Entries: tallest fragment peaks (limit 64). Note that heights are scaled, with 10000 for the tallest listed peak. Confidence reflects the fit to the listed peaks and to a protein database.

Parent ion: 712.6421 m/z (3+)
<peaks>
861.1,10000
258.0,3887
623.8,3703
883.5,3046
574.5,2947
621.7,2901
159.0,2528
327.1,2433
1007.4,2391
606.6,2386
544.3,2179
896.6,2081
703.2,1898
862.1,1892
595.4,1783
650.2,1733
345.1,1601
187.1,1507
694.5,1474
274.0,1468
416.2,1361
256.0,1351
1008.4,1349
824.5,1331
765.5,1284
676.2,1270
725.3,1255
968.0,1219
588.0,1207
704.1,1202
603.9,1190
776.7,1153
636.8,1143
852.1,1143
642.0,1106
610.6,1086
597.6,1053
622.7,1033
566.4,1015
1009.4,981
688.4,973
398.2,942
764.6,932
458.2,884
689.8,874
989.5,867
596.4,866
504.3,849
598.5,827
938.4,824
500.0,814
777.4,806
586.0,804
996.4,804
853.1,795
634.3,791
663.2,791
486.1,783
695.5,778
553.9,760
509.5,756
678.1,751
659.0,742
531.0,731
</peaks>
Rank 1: DASAAPAC(pam)GYASMHAEQQEK (prob. 30%)
Measured neutral mass: 2134.904 Da
Peaks accounted for: a2 at 159.0; b2 at 187.1; b3-H2O at 256.0; b3 at 274.0; b4-H2O at 327.1; b4 at 345.1; b5-H2O at 398.2; b5 at 416.2; y9^2 at 544.3; y15^3 at 574.5; b13^2 at 634.3; y12^2 at 689.8; b14^2 at 703.2; y15^2 at 861.1; y16^2 at 896.6

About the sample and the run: The peptides come from proteins digested with trypsin. Acquisition: HCD on Orbitrap Fusion. Expect fragment mass errors of up to 0.5 m/z.